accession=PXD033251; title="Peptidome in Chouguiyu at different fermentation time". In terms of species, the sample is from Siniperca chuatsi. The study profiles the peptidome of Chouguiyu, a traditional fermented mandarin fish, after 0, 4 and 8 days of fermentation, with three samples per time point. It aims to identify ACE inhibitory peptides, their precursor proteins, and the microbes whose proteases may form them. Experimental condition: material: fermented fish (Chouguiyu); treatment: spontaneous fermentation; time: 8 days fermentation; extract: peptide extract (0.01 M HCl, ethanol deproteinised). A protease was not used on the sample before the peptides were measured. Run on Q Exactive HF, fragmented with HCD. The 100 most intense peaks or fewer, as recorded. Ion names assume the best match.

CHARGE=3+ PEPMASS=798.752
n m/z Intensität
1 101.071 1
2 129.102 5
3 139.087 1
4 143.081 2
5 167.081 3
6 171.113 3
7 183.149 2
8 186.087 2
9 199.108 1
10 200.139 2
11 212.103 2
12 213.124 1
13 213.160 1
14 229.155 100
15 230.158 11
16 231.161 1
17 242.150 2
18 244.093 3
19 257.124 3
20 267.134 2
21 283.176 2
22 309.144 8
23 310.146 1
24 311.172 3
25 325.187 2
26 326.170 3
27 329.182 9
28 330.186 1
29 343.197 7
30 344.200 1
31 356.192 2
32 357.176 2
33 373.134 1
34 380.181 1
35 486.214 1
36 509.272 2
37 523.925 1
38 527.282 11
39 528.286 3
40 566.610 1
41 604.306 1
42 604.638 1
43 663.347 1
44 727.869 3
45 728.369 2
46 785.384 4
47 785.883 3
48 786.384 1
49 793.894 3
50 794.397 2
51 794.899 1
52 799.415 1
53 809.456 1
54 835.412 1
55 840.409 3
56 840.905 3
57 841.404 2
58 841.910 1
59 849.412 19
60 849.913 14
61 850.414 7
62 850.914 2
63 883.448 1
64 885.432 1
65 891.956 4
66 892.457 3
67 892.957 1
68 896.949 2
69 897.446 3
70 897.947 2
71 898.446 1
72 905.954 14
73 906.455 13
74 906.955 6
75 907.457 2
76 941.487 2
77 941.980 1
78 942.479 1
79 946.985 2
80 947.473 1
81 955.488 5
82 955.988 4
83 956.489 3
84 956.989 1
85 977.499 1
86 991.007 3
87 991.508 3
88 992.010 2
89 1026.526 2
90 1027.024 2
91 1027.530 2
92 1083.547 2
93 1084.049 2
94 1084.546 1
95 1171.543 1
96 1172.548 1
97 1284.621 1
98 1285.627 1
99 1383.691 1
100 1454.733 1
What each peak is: 229.155 is y2 +PL, 343.197 is y3 +N, 200.139 is b2 +KA, 329.182 is b3 +E, 527.282 is b5 +PT, 809.456 is b8 +PGK, 663.347 is b13++, 1454.733 is b14 +E, 727.869 is b14++, 785.384 is b15++ +D, 849.412 is b16++ +Q, 905.954 is b17++ +I, 955.488 is b18++ +V, 991.007 is b19++ +A, 1026.526 is b20++ +A, 1083.547 is b21++ +N, 325.187 is y3-H2O, 326.170 is y3-NH3, 311.172 is b3-H2O, 509.272 is b5-H2O, 840.409 is b16-H2O++, 840.905 is b16-NH3++, 896.949 is b17-H2O++, 143.081 is int AA, 171.113 is int VA, 186.087 is int QG, 199.108 is int PT, 212.103 is int NP, 213.160 is int IV, 242.150 is int QI, 244.093 is int DQ, 257.124 is int AAN, 283.176 is int PGK, 356.192 is int VAAN, 357.176 is int DQI, 373.134 is int EDQ, 101.071 is imm(Q), 230.158 is y2 isotope, 231.161 is y2 2nd isotope, 330.186 is b3 isotope, 344.200 is y3 isotope, 528.286 is b5 isotope, 728.369 is b14++ isotope, 785.883 is b15++ isotope, 786.384 is b15++ 2nd isotope, 841.404 is b16-NH3++ isotope, 841.910 is b16-NH3++ 2nd isotope, 849.913 is b16++ isotope, 850.414 is b16++ 2nd isotope, 850.914 is b16++ 3rd isotope, 897.446 is b17-H2O++ isotope, 897.947 is b17-H2O++ 2nd isotope, 898.446 is b17-H2O++ 3rd isotope, 906.455 is b17++ isotope, 906.955 is b17++ 2nd isotope, 907.457 is b17++ 3rd isotope, 955.988 is b18++ isotope, 956.489 is b18++ 2nd isotope, 956.989 is b18++ 3rd isotope, 991.508 is b19++ isotope, 992.010 is b19++ 2nd isotope, 1027.024 is b20++ isotope, 1027.530 is b20++ 2nd isotope, 1084.049 is b21++ isotope, 1084.546 is b21++ 2nd isotope
Proposed peptides: {"KAEPTPGKMQGSLEDQIVAANPL": "99%"}
Calculated monoisotopic mass: 2393.2261 Da
Explained intensity: 84%
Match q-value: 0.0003
Residues whose order the peaks leave open: K1-A2, P4-T5, P6-K8, M9-L13, P22-L23